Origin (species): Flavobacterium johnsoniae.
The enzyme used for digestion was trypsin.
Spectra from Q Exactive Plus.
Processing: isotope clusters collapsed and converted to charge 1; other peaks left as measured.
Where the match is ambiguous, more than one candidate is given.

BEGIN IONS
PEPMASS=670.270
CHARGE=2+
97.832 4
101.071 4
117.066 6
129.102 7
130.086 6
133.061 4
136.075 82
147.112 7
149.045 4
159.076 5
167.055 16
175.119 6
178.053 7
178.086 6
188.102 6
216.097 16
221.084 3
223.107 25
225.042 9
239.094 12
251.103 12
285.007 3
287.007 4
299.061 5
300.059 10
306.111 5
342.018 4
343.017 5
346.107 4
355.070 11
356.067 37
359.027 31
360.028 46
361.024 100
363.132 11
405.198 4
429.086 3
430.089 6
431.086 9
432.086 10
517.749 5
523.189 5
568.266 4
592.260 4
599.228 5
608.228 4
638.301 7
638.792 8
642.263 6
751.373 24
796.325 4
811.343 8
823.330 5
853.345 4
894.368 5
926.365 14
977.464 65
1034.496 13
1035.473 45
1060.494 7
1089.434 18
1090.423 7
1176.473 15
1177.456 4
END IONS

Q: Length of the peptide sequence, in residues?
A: Its length is 10 residues.

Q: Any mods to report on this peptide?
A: None.

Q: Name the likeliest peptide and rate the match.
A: YSYDENYEEK
Confidence in the match: high, 99%
Next best: n/a

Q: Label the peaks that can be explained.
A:
  129.102 y(1)-H2O
  130.086 y(1)-NH3
  136.075 imm. Y
  147.112 y(1)
  223.107 a(2)
  251.103 b(2)
  405.198 y(3)
  568.266 y(4)
  811.343 y(6)
  926.365 y(7)
  1089.434 y(8)
  1176.473 y(9)

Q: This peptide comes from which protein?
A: DUF4836 family protein (SAMN05444388_108131, A0A1M5RH16), residues 445 to 454.

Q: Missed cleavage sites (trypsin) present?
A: There are none.